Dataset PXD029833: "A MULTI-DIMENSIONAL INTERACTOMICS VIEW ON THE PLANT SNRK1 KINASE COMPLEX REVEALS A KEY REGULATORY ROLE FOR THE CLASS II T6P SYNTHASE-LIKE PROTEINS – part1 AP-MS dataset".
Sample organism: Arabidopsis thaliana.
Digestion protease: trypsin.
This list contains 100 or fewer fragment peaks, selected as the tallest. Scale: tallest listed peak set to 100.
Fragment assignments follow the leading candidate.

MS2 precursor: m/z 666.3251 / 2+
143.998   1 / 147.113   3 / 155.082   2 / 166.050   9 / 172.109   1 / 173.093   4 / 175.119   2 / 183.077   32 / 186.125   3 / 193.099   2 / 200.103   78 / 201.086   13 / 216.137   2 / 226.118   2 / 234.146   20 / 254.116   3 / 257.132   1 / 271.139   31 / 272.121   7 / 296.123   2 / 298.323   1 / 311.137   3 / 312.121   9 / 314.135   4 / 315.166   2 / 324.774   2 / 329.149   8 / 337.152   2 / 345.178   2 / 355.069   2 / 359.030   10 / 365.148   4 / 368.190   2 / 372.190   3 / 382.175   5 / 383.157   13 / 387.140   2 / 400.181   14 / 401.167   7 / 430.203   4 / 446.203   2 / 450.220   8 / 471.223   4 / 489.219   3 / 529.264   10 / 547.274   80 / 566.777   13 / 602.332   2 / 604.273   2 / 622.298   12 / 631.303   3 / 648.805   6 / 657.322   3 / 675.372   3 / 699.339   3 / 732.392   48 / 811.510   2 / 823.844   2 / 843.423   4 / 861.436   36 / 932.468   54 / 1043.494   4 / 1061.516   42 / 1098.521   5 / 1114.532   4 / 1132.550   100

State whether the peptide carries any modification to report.
None to report.

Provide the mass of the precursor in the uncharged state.
1330.636 Da, where the mass equals 2 times (m/z − 1.00728).

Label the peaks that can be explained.
y1 147.113, y2 234.146, y4 450.220, y5 547.274, y6 675.372, y7 732.392, y8 861.436, y9 932.468, y10 1061.516, y11 1132.550, y11++ 566.777, b2 200.103, b3 271.139, b4 400.181, b5 471.223, b11 1098.521, y2-H2O 216.137, y3-H2O 345.178, y5-H2O 529.264, y8-H2O 843.423, y10-H2O 1043.494, y11-H2O 1114.532, y12-NH3++ 622.298, b2-NH3 183.077, b3-NH3 254.116, b4-H2O 382.175, b4-NH3 383.157, a2 172.109, a4 372.190, prec-H2O++ 657.322, internal AE-CO 173.093, internal GK 186.125, internal AE 201.086, internal PSE-H2O 296.123, internal QAE-H2O 311.137, internal PSE 314.135, internal EGK 315.166, internal QAE 329.149, internal AEAE 401.167

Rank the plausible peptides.
  AQAEAEGKPSESK: 0.99

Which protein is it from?
Large ribosomal subunit protein eL8z (RPL7AA, P49692), residues 110 to 122; it is shared, with other genes numbering 1.

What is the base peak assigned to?
At m/z 1132.550: y11, corresponding to the last 11 residues (AEAEGKPSESK), charge 1+.

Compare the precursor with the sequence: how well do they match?
Calculation gives m/z 666.3255, hence an error of -0.6 ppm.

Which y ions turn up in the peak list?
y1, y2, y4, y5, y6, y7, y8, y9, y10 and y11.